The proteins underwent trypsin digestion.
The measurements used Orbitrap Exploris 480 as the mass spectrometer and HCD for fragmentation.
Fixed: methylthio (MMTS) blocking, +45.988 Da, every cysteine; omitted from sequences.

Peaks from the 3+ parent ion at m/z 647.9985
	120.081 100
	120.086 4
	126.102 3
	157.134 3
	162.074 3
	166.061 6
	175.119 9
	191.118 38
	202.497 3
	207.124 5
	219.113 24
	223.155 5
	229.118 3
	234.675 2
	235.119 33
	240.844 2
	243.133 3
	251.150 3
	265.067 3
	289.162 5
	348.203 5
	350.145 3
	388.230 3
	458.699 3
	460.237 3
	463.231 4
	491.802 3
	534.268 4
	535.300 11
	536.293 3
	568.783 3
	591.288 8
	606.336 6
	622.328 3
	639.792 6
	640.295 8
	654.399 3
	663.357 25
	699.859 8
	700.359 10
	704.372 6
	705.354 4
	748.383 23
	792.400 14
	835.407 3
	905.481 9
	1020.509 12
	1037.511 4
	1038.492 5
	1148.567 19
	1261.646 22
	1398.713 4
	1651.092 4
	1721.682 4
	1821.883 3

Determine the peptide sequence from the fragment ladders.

Given a precursor m/z of 647.9985 and a charge of 3+, the neutral mass equals 1940.974 Da.

From a start of water plus a proton (19.018), the y ions read from the C-terminal end:
y1 175.119: +156.101 = R
y2 289.162: +114.043 = N
y3 388.230: +99.068 = V
y4 535.300: +147.070 = F
y5 606.336: +71.036 = A
y6 663.357: +57.021 = G
y7 792.400: +129.043 = E
y8 905.481: +113.081 = L/I
y9 1020.509: +115.028 = D
y10 1148.567: +128.058 = Q
y11 1261.646: +113.079 = L/I
y12 1398.713: +137.067 = H
From the last y ion to the intact peptide (MH+): 543.27 = unidentified residues

Reading the b ions from the N-terminus, with a proton (1.007) as the start:
b2 219.113: +218.106 = tentatively A + F, order unknown
b? 1037.511: +818.398 = unidentified residues

From b 219.113, y 1398.713 and the neutral mass: 325.16 = unidentified residues

From these steps alone: [218.106][325.16]HLQDLEGAFVNR. L stands for leucine or isoleucine, which have the same mass.

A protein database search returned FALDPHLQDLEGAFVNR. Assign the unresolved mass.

218.106: FA, 218.106 by calculation
325.16: LDP, 325.164 by calculation
The peptide's calculated mass is 1940.974 Da.

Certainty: 0.99
Peak identities:
F immonium	120.081
y1	175.119
a2	191.118
int PH-CO	207.124
b2	219.113
int HL-CO	223.155
int LD	229.118
int PH	235.119
int LE	243.133
int HL	251.150
y2	289.162
int PHL	348.203
int DPH	350.145
y3	388.230
int LDPH	463.231
y4	535.300
int PHLQD	591.288
y5	606.336
y11-H2O^2	622.328
y6	663.357
y12^2	699.859
y12^2+i	700.359
int PHLQDL	704.372
y13^2	748.383
y7	792.400
y8	905.481
y9	1020.509
b9	1037.511
y10	1148.567
y11	1261.646
y12	1398.713